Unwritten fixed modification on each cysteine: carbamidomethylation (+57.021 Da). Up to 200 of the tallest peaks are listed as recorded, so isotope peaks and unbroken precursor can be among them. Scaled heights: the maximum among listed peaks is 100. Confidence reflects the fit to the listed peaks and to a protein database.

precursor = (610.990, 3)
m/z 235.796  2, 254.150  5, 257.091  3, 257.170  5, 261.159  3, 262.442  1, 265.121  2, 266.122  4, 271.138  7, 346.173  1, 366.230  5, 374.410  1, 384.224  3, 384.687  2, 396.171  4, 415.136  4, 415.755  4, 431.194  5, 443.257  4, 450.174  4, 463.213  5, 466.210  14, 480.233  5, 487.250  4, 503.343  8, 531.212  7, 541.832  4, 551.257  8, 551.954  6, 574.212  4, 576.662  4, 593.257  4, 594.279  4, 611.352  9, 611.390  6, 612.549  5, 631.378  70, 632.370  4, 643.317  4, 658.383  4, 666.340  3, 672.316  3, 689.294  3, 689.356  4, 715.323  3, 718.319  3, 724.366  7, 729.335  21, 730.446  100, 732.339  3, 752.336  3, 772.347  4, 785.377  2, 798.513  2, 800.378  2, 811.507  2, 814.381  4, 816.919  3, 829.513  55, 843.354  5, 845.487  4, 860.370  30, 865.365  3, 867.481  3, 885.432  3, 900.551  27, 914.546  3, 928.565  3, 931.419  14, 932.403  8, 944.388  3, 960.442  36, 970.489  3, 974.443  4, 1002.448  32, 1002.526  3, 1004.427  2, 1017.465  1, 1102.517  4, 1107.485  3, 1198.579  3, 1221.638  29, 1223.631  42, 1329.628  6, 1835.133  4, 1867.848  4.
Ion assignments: y4 631.378 | y5 730.446 | y6 829.513 | y7 900.551 | y13^2+ 724.366 | b3 271.138 | b4 384.224 | b7 672.316 | b8 729.335 | b9 860.370 | b10 931.419 | b11 1002.448 | b14 1329.628 | y6-18 811.507 | b9-17 843.354
Top hit: AAQLCGAGMAAVVEK(hib)IR
Match confidence: 90%
Other contenders: none in contention
Modified residues: hydroxyisobutyrylation on K15
Elemental formula: C77H135N23O24S2
Calculated mass: 1829.9492 Da
Explained intensity: 50%
Bond coverage: 10 of 16
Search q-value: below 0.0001
Precursor neutral mass: 1829.948 Da
Order taken from the database: A1-Q3, C5-A7, K15-R17

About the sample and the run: Species of origin: Mus musculus. Sample details: material: kidney. Proteolysis: trypsin. The mass spectrometer was timsTOF Pro. Charge deconvolution was applied to those fragments whose charge was readable.